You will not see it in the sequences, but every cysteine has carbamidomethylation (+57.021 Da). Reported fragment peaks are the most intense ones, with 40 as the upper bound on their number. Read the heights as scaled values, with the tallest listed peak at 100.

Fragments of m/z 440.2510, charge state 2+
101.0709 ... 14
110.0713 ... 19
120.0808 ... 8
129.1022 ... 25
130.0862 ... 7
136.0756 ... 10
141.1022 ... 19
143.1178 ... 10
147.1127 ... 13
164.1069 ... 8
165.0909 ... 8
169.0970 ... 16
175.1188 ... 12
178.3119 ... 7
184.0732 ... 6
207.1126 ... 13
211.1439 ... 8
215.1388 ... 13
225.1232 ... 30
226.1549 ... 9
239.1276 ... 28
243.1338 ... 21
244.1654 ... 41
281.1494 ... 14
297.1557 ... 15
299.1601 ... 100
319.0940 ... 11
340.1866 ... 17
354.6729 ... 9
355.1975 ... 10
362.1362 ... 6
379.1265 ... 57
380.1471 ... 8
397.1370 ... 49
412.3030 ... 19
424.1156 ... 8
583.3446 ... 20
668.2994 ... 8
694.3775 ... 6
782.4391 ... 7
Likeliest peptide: PAQPLEPK
Confidence in the match: confident, 99%
Mods: none
Chemical formula: C40H66N10O12
Monoisotopic mass: 878.4862 Da
Precursor mass error: +1.5 ppm
Protein: Synaptojanin-1 (SYNJ1, O43426)
Protein positions: 1099-1106
Neutral mass: 878.487 Da
Peptide ends: one end was not made by the enzyme
Marked peaks: 147.1127 y1 +K, 244.1654 y2 +P, 583.3446 y5 +PLE, 782.4391 y7 +AQ, 169.0970 b2 +PA, 297.1557 b3 +Q, 129.1022 y1-H2O, 130.0862 y1-NH3, 226.1549 y2-H2O, 355.1975 y3-H2O, 694.3775 y6-NH3, 141.1022 a2, 340.1866 int PLE, 101.0709 imm. Q

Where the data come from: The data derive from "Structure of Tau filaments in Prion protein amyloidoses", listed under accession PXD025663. Sample from Homo sapiens. Experimental condition: material: frontal cortex; clinical group: Alzheimer disease; extract: sarkosyl-insoluble Tau fraction. Digestion was done with trypsin. For these measurements the instrument was Orbitrap Fusion Lumos and fragmentation was done by HCD.